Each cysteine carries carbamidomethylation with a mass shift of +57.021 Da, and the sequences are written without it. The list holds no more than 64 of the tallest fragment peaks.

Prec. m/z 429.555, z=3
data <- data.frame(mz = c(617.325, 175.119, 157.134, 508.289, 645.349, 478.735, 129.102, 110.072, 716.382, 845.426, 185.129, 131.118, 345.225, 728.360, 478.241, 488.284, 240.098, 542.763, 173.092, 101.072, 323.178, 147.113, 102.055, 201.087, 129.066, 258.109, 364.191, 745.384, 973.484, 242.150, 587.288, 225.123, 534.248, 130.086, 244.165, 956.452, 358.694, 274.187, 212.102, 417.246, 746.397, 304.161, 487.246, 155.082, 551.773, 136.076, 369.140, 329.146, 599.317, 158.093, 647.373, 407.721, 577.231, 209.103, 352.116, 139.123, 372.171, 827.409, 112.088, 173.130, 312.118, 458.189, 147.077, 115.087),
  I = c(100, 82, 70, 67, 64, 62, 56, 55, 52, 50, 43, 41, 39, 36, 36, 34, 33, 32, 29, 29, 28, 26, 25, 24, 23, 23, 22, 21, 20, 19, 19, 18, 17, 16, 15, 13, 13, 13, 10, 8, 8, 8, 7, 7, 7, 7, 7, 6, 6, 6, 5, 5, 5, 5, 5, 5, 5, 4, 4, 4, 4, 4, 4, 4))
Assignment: LAEQEAHYAVR, 99%
Modifications: none; Formula: C56H87N17O18; Intensity explained: 64%; Species: Homo sapiens; Residues whose order the peaks leave open: none
Assigned peaks:
ion	m/z
y_1	175.119
y_2	274.187
y_3	345.225
y_4	508.289
y_5	645.349
y_5^2	323.178
y_6	716.382
y_6^2	358.694
y_7	845.426
y_8	973.484
y_8^2	487.246
y_9^2	551.773
y_10^2	587.288
b_2	185.129
y_1-17	158.093
y_7-18	827.409
y_8-17	956.452
y_8-18^2	478.241
y_8-17^2	478.735
y_9-18^2	542.763
a_2	157.134
internal AE-28	173.092
internal AE	201.087
internal AH	209.103
internal EQ-18	240.098
internal EQ	258.109
internal AEQ	329.146
internal AEQE	458.189
Imm-Q	101.072
Imm-E	102.055
Imm-H	110.072
Imm-R-17	112.088
Imm-Y	136.076

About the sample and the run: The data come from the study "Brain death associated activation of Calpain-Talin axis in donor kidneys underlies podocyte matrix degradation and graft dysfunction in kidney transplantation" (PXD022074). The sample was sourced from Homo sapiens. Sample conditions: run type: fraction series; material: kidney cortex biopsy, pooled; fraction: gel slice 16. The proteins were cleaved with trypsin. For these measurements the instrument was Q Exactive HF.